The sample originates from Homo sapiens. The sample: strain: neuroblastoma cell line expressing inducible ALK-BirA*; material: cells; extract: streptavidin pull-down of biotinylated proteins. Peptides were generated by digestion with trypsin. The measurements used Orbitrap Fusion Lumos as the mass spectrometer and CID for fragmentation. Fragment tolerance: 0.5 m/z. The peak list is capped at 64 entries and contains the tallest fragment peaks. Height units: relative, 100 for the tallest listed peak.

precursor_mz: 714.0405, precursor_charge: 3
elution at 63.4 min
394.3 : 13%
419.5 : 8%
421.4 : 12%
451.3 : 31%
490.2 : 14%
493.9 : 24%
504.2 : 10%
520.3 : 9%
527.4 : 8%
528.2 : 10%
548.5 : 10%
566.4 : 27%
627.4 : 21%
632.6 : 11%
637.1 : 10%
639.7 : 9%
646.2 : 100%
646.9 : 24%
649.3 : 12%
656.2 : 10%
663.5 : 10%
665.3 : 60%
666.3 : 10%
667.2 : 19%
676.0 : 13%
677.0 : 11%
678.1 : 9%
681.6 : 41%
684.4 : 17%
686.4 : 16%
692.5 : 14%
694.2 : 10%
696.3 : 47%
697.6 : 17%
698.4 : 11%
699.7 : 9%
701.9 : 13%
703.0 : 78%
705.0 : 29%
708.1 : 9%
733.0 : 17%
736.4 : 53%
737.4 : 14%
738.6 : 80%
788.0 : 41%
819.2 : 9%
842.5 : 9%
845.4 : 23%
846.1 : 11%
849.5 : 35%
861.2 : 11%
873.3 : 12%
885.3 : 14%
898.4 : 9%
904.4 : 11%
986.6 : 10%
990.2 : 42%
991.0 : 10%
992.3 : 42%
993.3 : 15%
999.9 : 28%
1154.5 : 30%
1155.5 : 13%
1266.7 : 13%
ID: (+304.21)-C(+45.99)SDNDGIVHIAVDK(+304.21) [99%]
Modifications: a TMTpro tag on the N-terminus, methylthio (MMTS) blocking on C1 and a TMTpro tag on K14; Error: +2.2 ppm; Explained intensity: 49%; Cleavages seen: 9 of 13; From protein: Inner nuclear membrane protein Man1 (LEMD3, Q9Y2U8); Stretches of unproven order: C1-D3, N4-D5, G6-I7
Identified fragments: 646.2 b9²⁺, 738.6 b11²⁺, 703.0 b10²⁺, 665.3 y3, 736.4 y4, 788.0 b12²⁺, 849.5 y5, 451.3 y1, 1154.5 b8, 566.4 y2, 493.9 y6²⁺, 845.4 b13²⁺, 737.4 y4 13C, 885.3 b5, 1155.5 b8 13C, 986.6 y6, 666.3 y3 13C, 656.2 b3, 528.2 b7²⁺, 708.1 precursor-H2O³⁺